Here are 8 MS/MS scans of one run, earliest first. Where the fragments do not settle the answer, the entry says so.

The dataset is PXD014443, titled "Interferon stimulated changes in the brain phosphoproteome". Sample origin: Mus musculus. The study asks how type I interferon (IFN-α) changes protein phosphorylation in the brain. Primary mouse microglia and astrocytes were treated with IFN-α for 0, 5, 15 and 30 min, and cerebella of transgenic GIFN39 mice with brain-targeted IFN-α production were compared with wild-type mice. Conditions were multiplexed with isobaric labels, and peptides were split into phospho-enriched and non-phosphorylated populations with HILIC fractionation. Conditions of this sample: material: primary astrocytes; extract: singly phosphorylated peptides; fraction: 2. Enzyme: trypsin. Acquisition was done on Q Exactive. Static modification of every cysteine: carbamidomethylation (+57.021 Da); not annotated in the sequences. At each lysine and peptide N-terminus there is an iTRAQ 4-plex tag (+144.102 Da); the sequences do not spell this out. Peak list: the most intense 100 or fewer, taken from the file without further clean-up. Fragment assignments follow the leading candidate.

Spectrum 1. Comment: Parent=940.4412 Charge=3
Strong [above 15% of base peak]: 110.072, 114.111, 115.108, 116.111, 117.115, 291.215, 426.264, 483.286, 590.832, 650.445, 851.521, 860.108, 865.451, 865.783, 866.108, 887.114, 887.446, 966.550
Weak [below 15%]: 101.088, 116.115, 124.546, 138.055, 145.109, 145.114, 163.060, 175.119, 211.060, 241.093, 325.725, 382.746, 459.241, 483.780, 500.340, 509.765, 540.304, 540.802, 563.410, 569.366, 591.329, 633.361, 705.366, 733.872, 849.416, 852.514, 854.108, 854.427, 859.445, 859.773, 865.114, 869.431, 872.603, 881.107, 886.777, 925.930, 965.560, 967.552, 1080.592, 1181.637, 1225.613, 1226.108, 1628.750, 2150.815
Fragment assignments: reporter ion at 114.111, reporter ion at 115.108, reporter ion at 116.111, reporter ion at 116.115, reporter ion at 117.115, cleaved tag at 145.109, y1 at 291.215, y3^2 at 325.725, y4^2 at 382.746, y5^2 at 426.264, y6^2 at 483.286, b2-64 at 500.340, y7^2 at 540.304, y7^2 isotope at 540.802, y2 at 563.410, y8^2 at 590.832, y8^2 isotope at 591.329, b3-98 at 633.361, y3 at 650.445, y5 at 851.521, y6 at 965.560
Sequences that fit: {"KM(+15.99)S(+79.97)GGSTM(+15.99)SSGGGNTNNSNSKK": "very weak, 35%", "KM(+15.99)SGGS(+79.97)TM(+15.99)SSGGGNTNNSNSKK": "very weak, 15%", "KM(+15.99)SGGSTM(+15.99)SS(+79.97)GGGNTNNSNSKK": "very weak, 10%", "KM(+15.99)SGGSTM(+15.99)S(+79.97)SGGGNTNNSNSKK": "very weak, 10%"}
These differ only in where the modification sits.

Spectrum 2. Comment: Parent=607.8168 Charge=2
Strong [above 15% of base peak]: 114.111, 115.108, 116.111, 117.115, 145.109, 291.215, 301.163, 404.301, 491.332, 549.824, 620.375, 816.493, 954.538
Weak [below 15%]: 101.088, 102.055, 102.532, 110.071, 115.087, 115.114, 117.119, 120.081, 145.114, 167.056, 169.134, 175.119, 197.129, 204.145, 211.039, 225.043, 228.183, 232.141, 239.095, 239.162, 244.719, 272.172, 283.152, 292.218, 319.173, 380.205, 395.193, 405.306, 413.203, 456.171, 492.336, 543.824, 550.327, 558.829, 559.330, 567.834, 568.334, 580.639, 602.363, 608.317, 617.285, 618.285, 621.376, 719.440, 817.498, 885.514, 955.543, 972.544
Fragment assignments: imm(E) at 102.055, reporter ion at 114.111, reporter ion at 115.108, reporter ion at 115.114, reporter ion at 116.111, reporter ion at 117.115, reporter ion at 117.119, cleaved tag at 145.109, internal PV-28 at 169.134, internal PV at 197.129, a1 at 204.145, b1 at 232.141, y1 at 291.215, y1 isotope at 292.218, b2-98 at 301.163, y2 at 404.301, y2 isotope at 405.306, internal PVES at 413.203, y3 at 491.332, y3 isotope at 492.336, p-98^2 at 558.829, p-98^2 isotope at 559.330, y4-18 at 602.363, y4 at 620.375, y4 isotope at 621.376, y5 at 719.440, y6 at 816.493, y6 isotope at 817.498, y7-98 at 885.514
Sequences that fit: {"SS(+79.97)PVESLK": "very strong, 99%"}
Error: -0.7 ppm; Protein: Eukaryotic translation initiation factor 4E transporter (Eif4enif1, Q9EST3); Residues whose order the peaks leave open: none

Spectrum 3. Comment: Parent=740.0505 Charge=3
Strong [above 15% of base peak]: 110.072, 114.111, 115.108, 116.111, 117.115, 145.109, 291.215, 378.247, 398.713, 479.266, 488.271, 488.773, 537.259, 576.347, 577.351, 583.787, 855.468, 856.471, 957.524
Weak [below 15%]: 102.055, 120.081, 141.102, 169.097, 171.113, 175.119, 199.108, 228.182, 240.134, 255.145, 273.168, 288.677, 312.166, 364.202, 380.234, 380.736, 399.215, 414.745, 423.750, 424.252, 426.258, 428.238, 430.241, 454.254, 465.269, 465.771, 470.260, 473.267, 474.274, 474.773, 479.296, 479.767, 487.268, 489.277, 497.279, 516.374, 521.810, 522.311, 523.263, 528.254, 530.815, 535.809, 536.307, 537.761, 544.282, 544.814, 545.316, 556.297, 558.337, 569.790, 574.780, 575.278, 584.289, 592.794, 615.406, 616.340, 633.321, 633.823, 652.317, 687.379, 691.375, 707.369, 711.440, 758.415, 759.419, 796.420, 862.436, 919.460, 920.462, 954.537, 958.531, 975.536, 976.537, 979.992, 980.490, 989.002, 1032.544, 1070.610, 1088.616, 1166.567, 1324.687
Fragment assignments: imm(E) at 102.055, reporter ion at 114.111, reporter ion at 115.108, reporter ion at 116.111, reporter ion at 117.115, cleaved tag at 145.109, y4^2 at 288.677, y1 at 291.215, y2 at 378.247, b5-98^2 at 380.234, b5-98^2 isotope at 380.736, b6-98^2 at 423.750, b6-98^2 isotope at 424.252, y3 at 479.296, b7-98^2 at 488.271, b7-98^2 isotope at 488.773, b7-98^2 2nd isotope at 489.277, b2 at 516.374, b7-18^2 at 528.254, b7^2 at 537.259, b7^2 isotope at 537.761, b8-98^2 at 544.814, b8-98^2 isotope at 545.316, y4-18 at 558.337, y4 at 576.347, y4 isotope at 577.351, y5 at 691.375, b11^2 at 707.369, y7 at 862.436, y8 at 919.460, y8 isotope at 920.462, b7-98 at 975.536, b7-98 isotope at 976.537, y9 at 1032.544, b8-98 at 1088.616
Sequences that fit: {"VKSSS(+79.97)SEILGGNDPTSK": "moderate, 75%", "VKSS(+79.97)SSEILGGNDPTSK": "very weak, 15%", "VKSSSS(+79.97)EILGGNDPTSK": "very weak, 10%"}
These differ only in where the modification sits.
Protein: X-linked retinitis pigmentosa GTPase regulator (Rpgr, Q9R0X5)

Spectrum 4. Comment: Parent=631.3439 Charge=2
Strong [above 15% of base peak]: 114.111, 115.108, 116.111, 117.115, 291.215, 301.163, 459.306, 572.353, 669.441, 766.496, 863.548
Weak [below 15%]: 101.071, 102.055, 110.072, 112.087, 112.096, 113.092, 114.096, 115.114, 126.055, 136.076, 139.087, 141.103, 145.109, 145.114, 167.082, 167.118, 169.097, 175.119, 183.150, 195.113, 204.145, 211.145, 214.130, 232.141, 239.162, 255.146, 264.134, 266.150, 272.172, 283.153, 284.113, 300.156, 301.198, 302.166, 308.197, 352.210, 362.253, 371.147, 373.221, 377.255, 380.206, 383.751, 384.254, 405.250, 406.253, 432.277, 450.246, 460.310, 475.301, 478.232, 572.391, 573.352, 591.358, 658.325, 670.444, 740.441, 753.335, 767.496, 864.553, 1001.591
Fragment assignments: reporter ion at 114.111, reporter ion at 115.108, reporter ion at 115.114, reporter ion at 116.111, reporter ion at 117.115, internal PA-28 at 141.103, cleaved tag at 145.109, internal PP-28 at 167.118, internal PA at 169.097, internal PL-28 at 183.150, internal PP at 195.113, a1 at 204.145, internal PL at 211.145, b1 at 232.141, y1 at 291.215, b2-98 at 301.163, b2-98 isotope at 302.166, internal PPL at 308.197, y2 at 362.253, a2 at 371.147, y6^2 at 383.751, y6^2 isotope at 384.254, internal PPPL at 405.250, internal PPPL isotope at 406.253, y7^2 at 432.277, y3 at 459.306, y3 isotope at 460.310, y4 at 572.391, y5 at 669.441, y5 isotope at 670.444, y6 at 766.496, y6 isotope at 767.496, y7 at 863.548, y7 isotope at 864.553
Sequences that fit: {"SS(+79.97)PPPLPAK": "very strong, 98%"}
Error: +0.8 ppm; Protein: Pleckstrin homology-like domain family B member 1 (Phldb1, Q6PDH0); Residues whose order the peaks leave open: none

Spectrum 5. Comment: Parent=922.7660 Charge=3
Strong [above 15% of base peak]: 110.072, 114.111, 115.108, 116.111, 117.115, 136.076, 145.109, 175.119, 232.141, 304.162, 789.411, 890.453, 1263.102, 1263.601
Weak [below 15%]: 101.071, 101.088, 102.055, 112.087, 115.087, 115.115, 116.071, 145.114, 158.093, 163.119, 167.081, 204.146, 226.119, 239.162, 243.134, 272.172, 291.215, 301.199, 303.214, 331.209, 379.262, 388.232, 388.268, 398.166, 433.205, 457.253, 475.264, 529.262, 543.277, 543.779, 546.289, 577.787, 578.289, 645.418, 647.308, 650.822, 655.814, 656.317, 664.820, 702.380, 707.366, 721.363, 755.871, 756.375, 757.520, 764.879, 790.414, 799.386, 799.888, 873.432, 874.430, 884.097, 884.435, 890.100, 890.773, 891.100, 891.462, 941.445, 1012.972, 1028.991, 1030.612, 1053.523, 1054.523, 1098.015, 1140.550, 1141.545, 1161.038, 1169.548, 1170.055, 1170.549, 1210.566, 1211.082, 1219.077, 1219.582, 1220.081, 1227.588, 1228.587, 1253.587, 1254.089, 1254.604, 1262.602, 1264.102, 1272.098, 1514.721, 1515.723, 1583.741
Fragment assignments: imm(E) at 102.055, imm(H) at 110.072, imm(R-17) at 112.087, reporter ion at 114.111, reporter ion at 115.108, reporter ion at 115.115, reporter ion at 116.111, reporter ion at 117.115, imm(Y) at 136.076, cleaved tag at 145.109, y1-17 at 158.093, y1 at 175.119, a1 at 204.146, b1 at 232.141, internal LE at 243.134, a2 at 303.214, y2 at 304.162, b2 at 331.209, b3 at 388.232, y3 at 433.205, b4-18 at 457.253, b4 at 475.264, y4-17 at 529.262, b9^2 at 543.277, b9^2 isotope at 543.779, y4 at 546.289, b10-98^2 at 577.787, b10-98^2 isotope at 578.289, b12-98^2 at 664.820, y6 at 702.380, b13-98^2 at 721.363, b14-98^2 at 764.879, y7 at 789.411, y7 isotope at 790.414, y8-17 at 873.432, y8-17 isotope at 874.430, p-98^3 at 890.100, y8 at 890.453, y8 isotope at 891.462, y19-98^2 at 1028.991, y9 at 1053.523, y9 isotope at 1054.523, y10 at 1140.550, y10 isotope at 1141.545, y22-98^2 at 1169.548, y22-98^2 isotope at 1170.055, y22-98^2 2nd isotope at 1170.549, y11-17 at 1210.566, y23-98^2 at 1219.077, y23-98^2 isotope at 1219.582, y23-98^2 2nd isotope at 1220.081, y11 at 1227.588, y11 isotope at 1228.587
Sequences that fit: {"SVGSHTTRDS(+79.97)SSLSSYTSGVLEER": "strong, 95%"}
Error: +4.9 ppm; Protein: Cdc42 effector protein 4 (Cdc42ep4, Q9JM96); Residues whose order the peaks leave open: H5-D9, S10-L13, G19-V20

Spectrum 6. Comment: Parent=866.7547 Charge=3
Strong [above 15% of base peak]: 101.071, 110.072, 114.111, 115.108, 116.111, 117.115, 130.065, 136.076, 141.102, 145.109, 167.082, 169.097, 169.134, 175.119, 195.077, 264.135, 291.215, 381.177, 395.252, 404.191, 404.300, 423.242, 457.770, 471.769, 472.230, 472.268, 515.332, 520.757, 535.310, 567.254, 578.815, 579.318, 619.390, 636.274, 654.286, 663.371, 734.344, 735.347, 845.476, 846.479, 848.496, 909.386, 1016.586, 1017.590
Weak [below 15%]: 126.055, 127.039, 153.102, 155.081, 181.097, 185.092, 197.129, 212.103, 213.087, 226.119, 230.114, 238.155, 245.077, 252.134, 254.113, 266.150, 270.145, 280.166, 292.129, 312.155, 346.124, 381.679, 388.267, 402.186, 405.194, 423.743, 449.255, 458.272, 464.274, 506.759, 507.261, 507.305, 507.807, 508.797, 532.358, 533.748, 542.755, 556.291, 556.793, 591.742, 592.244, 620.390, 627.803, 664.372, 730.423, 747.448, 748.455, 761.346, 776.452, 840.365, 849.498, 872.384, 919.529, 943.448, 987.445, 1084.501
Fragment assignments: imm(Q) at 101.071, imm(H) at 110.072, reporter ion at 114.111, reporter ion at 115.108, reporter ion at 116.111, reporter ion at 117.115, cleaved tag at 145.109, internal TPA-18 at 252.134, internal TPA at 270.145, y1 at 291.215, internal PVD at 312.155, internal DET at 346.124, b5^2 at 381.177, b5^2 isotope at 381.679, b2 at 395.252, y2 at 404.300, b3-98 at 464.274, b7-98^2 at 472.230, y8^2 at 508.797, y3-17 at 515.332, b8-98^2 at 520.757, y3 at 532.358, b4-98 at 535.310, y4 at 619.390, y4 isotope at 620.390, b10-98^2 at 627.803, b5-98 at 663.371, b5-98 isotope at 664.372, y5-17 at 730.423, y5 at 747.448, b5 at 761.346, b6-98 at 776.452, b13^2 at 840.365, y6 at 848.496, y6 isotope at 849.498, y7 at 919.529, b7-98 at 943.448, y8 at 1016.586, y8 isotope at 1017.590
Sequences that fit: {"LHS(+79.97)AQLS(+79.97)PVDETPATQSQLK": "very strong, 99%"}
Error: +1.5 ppm; Protein: Centromere protein U (Cenpu, Q8C4M7); Residues whose order the peaks leave open: L1-H2, S3-Q5, L6-T12

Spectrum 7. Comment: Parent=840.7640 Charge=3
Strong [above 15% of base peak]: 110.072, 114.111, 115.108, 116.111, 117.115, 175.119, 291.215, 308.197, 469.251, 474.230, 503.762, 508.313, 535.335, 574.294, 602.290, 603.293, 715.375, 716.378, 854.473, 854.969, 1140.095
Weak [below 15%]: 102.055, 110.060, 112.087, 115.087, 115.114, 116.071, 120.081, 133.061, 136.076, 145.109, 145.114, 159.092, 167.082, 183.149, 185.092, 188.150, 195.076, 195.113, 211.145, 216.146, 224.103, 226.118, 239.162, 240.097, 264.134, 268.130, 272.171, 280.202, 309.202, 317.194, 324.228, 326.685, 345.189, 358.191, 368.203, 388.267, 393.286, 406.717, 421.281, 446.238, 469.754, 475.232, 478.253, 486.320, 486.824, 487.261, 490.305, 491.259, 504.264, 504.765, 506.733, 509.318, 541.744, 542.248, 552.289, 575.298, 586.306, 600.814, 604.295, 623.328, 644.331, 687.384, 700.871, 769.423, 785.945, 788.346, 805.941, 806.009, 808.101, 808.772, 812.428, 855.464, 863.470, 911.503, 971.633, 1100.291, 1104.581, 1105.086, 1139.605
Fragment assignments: imm(E) at 102.055, imm(H) at 110.072, imm(R-17) at 112.087, reporter ion at 114.111, reporter ion at 115.108, reporter ion at 115.114, reporter ion at 116.111, reporter ion at 117.115, cleaved tag at 145.109, internal SP-18 at 167.082, y1 at 175.119, internal LP-28 at 183.149, internal SP at 185.092, a1 at 188.150, internal PP at 195.113, internal LP at 211.145, b1 at 216.146, internal LPP at 308.197, internal LPP isotope at 309.202, a2 at 317.194, internal PLL at 324.228, y5^2 at 326.685, b2 at 345.189, y6-18^2 at 368.203, internal LPPL at 421.281, a3 at 446.238, y8^2 at 469.251, y8^2 isotope at 469.754, b3 at 474.230, b3 isotope at 475.232, internal PHSR at 478.253, y9-98^2 at 503.762, y9-98^2 isotope at 504.264, y9-98^2 2nd isotope at 504.765, internal PPLLS at 508.313, internal PPLLS isotope at 509.318, y10-98^2 at 552.289, a4 at 574.294, a4 isotope at 575.298, y11-98^2 at 600.814, b4 at 602.290, b4 isotope at 603.293, b4 2nd isotope at 604.295, y12-98^2 at 644.331, a5 at 687.384, y13-98^2 at 700.871, b5 at 715.375, b5 isotope at 716.378, y15-98^2 at 805.941, p-98^3 at 808.101, b6 at 812.428, y16-98^2 at 854.473, y16-98^2 isotope at 854.969, y16-98^2 2nd isotope at 855.464
Sequences that fit: {"AEEQLPPLLSPPS(+79.97)PSTPHSRR": "moderate, 80%", "AEEQLPPLLSPPSPST(+79.97)PHSRR": "very weak, 15%"}
These differ only in where the modification sits.

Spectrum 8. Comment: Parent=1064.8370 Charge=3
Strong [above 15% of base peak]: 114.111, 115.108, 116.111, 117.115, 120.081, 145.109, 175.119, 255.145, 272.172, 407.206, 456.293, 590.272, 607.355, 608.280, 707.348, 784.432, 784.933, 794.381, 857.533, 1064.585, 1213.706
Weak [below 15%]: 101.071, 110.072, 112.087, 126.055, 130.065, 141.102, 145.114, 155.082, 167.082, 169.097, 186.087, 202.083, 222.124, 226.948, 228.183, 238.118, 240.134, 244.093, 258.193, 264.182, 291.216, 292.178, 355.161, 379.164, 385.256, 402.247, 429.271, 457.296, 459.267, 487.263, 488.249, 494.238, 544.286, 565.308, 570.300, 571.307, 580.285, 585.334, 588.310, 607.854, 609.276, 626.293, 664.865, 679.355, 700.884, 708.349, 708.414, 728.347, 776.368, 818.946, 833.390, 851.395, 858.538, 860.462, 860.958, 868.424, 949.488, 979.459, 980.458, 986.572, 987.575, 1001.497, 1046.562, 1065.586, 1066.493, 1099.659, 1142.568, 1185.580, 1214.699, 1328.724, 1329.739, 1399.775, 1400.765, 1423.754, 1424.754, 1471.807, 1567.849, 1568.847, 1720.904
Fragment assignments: imm(Q) at 101.071, imm(R-17) at 112.087, reporter ion at 114.111, reporter ion at 115.108, reporter ion at 116.111, reporter ion at 117.115, imm(F) at 120.081, internal PA-28 at 141.102, cleaved tag at 145.109, internal PA at 169.097, y1 at 175.119, internal GQ at 186.087, internal SN at 202.083, internal PAA at 240.134, y2-17 at 255.145, a1 at 264.182, y2 at 272.172, b1 at 292.178, internal PAAD at 355.161, internal SSFG at 379.164, y3 at 385.256, internal EK at 402.247, b2 at 407.206, y6^2 at 429.271, y4 at 456.293, y4 isotope at 457.296, b3 at 494.238, a4 at 580.285, y5 at 585.334, b4-18 at 590.272, y9^2 at 607.355, y9^2 isotope at 607.854, b4 at 608.280, y10^2 at 664.865, a5 at 679.355, b5 at 707.348, b5 isotope at 708.349, b6-18 at 776.368, y13^2 at 784.432, y13^2 isotope at 784.933, b6 at 794.381, y14-98^2 at 818.946, b7-18 at 833.390, b7 at 851.395, y6 at 857.533, y6 isotope at 858.538, b8 at 979.459, b8 isotope at 980.458, y7 at 986.572, y7 isotope at 987.575, b9 at 1066.493, y8 at 1099.659, y9 at 1213.706, y10 at 1328.724, y11 at 1399.775, y13 at 1567.849, y13 isotope at 1568.847
Sequences that fit: {"FDSNVSGQSSFGTS(+79.97)PAADNIEKEALPR": "strong, 95%"}
Error: -3.9 ppm; Protein: OCIA domain-containing protein 1 (Ociad1, Q9CRD0); Residues whose order the peaks leave open: S10-S14, P15-A16